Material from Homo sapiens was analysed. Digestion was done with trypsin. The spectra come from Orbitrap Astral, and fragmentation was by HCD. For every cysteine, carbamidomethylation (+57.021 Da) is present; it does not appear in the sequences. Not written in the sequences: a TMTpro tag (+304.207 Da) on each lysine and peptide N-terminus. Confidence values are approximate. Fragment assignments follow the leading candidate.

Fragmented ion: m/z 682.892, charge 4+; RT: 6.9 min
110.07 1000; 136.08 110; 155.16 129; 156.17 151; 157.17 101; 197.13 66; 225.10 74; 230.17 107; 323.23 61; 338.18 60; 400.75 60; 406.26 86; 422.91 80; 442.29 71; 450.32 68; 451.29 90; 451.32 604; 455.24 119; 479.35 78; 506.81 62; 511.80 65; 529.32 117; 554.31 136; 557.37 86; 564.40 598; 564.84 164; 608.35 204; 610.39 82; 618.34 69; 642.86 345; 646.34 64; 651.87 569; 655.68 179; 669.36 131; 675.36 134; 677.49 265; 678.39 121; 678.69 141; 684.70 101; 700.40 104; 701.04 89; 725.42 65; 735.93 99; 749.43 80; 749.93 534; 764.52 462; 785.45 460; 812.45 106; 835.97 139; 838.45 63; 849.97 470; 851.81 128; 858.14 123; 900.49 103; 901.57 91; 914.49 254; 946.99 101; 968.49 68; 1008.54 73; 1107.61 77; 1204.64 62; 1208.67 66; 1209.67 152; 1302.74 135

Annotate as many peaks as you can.
immonium H	110.07
y1	451.32
y2	564.40
b10 2+	651.87
b12 2+	749.93
b14 2+	849.97
y4	764.52
b13 2+	785.45
b10-H2O 2+	642.86
y3	677.49
b15 2+	914.49
b9 2+	608.35
b16 3+	655.68
b8 2+	564.84
b10	1302.74
parent-H2O 4+	678.39
b7 2+	529.32
b11 2+	700.40
b17 3+	684.70
y5	901.57
y5 2+	451.29
b2-NH3	557.37
internal HS	225.10
y5-H2O 2+	442.29
internal PV	197.13
y6-H2O 2+	506.81
internal HSL	338.18
b4 2+	400.75

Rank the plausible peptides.
RLPEGISASSPVAEEHSLIK (secure, 99%)